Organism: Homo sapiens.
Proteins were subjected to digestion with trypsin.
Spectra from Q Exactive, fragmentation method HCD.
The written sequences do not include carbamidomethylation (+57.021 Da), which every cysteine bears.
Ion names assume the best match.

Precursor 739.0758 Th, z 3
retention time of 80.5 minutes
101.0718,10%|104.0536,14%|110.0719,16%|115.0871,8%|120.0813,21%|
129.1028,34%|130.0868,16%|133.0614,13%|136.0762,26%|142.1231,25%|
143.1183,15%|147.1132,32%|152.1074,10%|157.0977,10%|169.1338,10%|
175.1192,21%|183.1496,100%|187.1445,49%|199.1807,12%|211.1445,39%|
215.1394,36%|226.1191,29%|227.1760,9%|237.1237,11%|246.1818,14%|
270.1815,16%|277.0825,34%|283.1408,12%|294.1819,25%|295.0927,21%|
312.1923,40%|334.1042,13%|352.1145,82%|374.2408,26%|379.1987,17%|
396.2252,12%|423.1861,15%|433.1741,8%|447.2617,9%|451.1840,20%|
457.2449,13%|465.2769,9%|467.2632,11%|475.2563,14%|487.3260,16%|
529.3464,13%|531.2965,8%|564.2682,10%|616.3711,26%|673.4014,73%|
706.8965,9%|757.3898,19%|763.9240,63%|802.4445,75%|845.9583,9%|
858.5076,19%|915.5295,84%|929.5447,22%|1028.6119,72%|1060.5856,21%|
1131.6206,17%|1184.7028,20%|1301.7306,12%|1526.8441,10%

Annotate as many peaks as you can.
147.11  y1
246.18  y2
374.24  y4
487.33  y5
616.37  y6
858.51  y7
929.54  y8
465.28  y8^2
1060.59  y9
1131.62  y10
1301.73  y12
1526.84  y14
763.92  y14^2
215.14  b2
312.19  b3
129.10  y1-18
130.09  y1-17
294.18  b3-18
187.14  a2
283.14  int. PQG
396.23  int. PQGL
467.26  int. PQGLA
475.26  int. PITY
101.07  Imm-Q
104.05  Imm-M
136.08  Imm-Y

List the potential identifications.
LTPITYPQGLAMAK[GG]EIGAVK (near certain, 99%)

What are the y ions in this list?
y1, y2, y4, y5, y6, y7, y8, y9, y10, y12 and y14.

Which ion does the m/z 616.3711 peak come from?
At m/z 616.3711: y6, corresponding to the last 6 residues (EIGAVK), charge 1+.

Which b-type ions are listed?
b2 and b3.

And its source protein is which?
Ras-related C3 botulinum toxin substrate 1 (RAC1, P63000), residues 134 to 153.